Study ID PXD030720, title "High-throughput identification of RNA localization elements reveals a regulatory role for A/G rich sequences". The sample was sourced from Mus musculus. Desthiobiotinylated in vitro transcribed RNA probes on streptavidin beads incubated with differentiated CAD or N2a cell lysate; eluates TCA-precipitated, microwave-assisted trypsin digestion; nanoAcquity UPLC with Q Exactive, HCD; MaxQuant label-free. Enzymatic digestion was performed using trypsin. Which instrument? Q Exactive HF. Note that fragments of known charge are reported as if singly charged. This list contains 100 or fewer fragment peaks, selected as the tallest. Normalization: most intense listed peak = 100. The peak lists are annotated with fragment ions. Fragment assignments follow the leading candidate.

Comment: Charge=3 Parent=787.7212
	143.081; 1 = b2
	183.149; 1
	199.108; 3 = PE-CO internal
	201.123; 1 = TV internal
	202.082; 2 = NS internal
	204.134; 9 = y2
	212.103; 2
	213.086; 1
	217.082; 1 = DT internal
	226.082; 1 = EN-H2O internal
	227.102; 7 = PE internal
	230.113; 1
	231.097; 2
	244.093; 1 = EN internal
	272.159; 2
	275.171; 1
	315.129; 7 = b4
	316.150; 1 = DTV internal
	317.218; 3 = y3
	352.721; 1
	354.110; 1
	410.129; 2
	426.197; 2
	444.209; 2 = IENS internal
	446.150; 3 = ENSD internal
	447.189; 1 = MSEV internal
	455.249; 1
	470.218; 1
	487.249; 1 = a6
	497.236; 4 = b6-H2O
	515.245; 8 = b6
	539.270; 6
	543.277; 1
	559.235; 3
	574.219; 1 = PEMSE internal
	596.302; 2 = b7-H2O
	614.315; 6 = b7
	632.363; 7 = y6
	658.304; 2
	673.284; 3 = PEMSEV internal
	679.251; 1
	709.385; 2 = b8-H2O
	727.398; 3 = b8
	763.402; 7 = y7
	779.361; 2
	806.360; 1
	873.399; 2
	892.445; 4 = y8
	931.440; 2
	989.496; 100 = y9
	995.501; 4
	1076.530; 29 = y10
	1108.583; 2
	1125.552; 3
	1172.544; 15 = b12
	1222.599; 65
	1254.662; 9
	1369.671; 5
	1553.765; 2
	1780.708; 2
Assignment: AAGDTVVIENSDISPEMSEVIGK
Est. probability: 99%
PTMs: none | Molecular formula: C99H165N25O39S | Monoisotopic mass: 2360.1417 Da | Intensity explained: 65% | Bonds covered: 13 of 22 | Organism: Mus musculus | Residues the ladder does not order: G3-D4, T5-V6, E9-D12, S18-V20, G22-K23